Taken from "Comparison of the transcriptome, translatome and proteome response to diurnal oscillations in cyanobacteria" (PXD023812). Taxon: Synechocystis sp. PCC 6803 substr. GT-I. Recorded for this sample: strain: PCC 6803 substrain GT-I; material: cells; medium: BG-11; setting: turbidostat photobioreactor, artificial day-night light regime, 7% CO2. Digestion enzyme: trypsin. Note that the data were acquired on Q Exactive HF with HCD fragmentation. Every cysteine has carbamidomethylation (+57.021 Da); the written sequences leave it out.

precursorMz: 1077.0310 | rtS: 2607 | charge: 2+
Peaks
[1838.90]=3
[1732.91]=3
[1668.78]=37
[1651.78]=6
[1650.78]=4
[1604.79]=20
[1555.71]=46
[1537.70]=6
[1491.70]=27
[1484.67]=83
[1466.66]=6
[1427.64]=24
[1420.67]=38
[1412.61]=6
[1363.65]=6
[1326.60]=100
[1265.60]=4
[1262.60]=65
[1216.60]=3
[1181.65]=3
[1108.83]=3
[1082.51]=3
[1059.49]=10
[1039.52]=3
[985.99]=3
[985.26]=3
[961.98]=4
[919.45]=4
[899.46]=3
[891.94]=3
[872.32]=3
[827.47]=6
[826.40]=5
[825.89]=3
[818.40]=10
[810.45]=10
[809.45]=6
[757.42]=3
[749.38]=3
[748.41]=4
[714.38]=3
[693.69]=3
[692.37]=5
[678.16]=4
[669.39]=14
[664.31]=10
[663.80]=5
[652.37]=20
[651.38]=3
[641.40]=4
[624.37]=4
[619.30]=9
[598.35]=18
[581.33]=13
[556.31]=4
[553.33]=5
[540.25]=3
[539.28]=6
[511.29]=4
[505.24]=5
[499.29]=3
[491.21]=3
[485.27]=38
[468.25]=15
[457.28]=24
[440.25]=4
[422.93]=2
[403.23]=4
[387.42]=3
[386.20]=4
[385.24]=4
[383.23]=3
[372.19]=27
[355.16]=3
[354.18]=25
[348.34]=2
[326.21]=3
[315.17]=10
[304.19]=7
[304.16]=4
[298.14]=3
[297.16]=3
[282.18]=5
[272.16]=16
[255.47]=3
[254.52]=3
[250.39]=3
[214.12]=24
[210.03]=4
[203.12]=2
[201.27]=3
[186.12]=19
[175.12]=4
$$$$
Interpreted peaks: 175.12 is y1 +R | 304.16 is y2 +E | 403.23 is y3 +V | 619.30 is y5 +SE | 818.40 is y7 +AQ | 919.45 is y8 +T | 1082.51 is y9 +Y | 1326.60 is y11 +PM[+15.9949] | 663.80 is y11^2 | 1427.64 is y12 +T | 1484.67 is y13 +G | 1555.71 is y14 +A | 1668.78 is y15 +L | 1838.90 is y17 +GI | 214.12 is b2 +NV | 315.17 is b3 +T | 372.19 is b4 +G | 485.27 is b5 +I | 598.35 is b6 +L | 669.39 is b7 +A | 827.47 is b9 +GT | 386.20 is y3-NH3 | 1262.60 is y11-CH4SO | 1363.65 is y12-CH4SO | 1420.67 is y13-CH4SO | 1466.66 is y13-H2O | 1491.70 is y14-CH4SO | 1537.70 is y14-H2O | 1604.79 is y15-CH4SO | 1650.78 is y15-H2O | 1651.78 is y15-NH3 | 825.89 is y15-H2O^2 | 297.16 is b3-H2O | 298.14 is b3-NH3 | 354.18 is b4-H2O | 355.16 is b4-NH3 | 468.25 is b5-NH3 | 581.33 is b6-NH3 | 651.38 is b7-H2O | 652.37 is b7-NH3 | 809.45 is b9-H2O | 1216.60 is b12-H2O | 186.12 is a2 | 457.28 is a5 | 641.40 is a7 | 272.16 is internal TGI | 385.24 is internal TGIL | 826.40 is y15-H2O^2 iso1
Shortlist:
#1 NVTGILAGTPM[+15.9949]YTAQSEVER: 99%
Modified residues: oxidation on M11 | Elemental formula: C91H149N25O33S | Theoretical neutral mass: 2152.0470 Da | Precursor error: +0.2 ppm | Matched intensity: 82% | Bond coverage: 15 of 19 | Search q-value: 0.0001 | Protein: Circadian clock protein KaiC3 (kaiC3, P74503) | Taxon: Synechocystis sp. | Observed mass: 2152.047 Da | Residues the ladder does not order: N1-V2, P10-M11, A14-Q15, S16-E17